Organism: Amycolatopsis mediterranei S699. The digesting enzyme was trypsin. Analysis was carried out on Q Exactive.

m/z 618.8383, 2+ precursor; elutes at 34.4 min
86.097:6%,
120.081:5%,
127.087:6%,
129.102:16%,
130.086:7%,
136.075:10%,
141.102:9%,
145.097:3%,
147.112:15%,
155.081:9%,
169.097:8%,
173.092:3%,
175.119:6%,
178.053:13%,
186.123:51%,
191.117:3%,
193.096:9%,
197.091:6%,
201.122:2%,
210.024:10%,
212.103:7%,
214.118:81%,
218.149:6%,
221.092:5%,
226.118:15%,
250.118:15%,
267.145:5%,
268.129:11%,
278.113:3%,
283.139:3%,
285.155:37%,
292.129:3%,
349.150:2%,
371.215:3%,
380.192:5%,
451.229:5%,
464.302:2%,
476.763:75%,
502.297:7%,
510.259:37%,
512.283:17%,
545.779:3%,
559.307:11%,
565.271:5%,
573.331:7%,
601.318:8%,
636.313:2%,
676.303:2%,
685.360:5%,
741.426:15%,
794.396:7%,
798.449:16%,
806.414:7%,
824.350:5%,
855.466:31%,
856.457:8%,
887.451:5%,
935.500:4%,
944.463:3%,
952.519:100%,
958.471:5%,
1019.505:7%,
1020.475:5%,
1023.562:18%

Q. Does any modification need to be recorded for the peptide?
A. None.

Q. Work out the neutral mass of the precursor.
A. M = (m/z − 1.00728) × 2 = 1235.662 Da.

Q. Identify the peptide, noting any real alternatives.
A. NVAPGGPAANAGIK
Estimated confidence: high

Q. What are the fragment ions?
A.
m/z 86.097: imm. L/I
m/z 127.087: internal PG-CO
m/z 129.102: y1-H2O+
m/z 130.086: y1-NH3+
m/z 141.102: internal AP-CO
m/z 147.112: y1+
m/z 155.081: internal PG
m/z 169.097: internal AP
m/z 186.123: a2+
m/z 197.091: b2-NH3+
m/z 212.103: internal PGG
m/z 214.118: b2+
m/z 226.118: internal APG
m/z 267.145: b3-H2O+
m/z 268.129: b3-NH3+
m/z 283.139: internal APGG
m/z 285.155: b3+
m/z 371.215: y8++
m/z 380.192: internal PGGPA
m/z 451.229: internal PGGPAA
m/z 476.763: y11++
m/z 502.297: y5+
m/z 512.283: y12++
m/z 573.331: y6+
m/z 741.426: y8+
m/z 798.449: y9+
m/z 855.466: y10+
m/z 935.500: y11-NH3+
m/z 952.519: y11+
m/z 1023.562: y12+

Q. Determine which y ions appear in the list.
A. y1, y5, y6, y8, y9, y10, y11 and y12.

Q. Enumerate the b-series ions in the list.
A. b2 and b3.

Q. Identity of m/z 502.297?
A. m/z 502.297: y5+, the last 5 residues (NAGIK), charge 1+.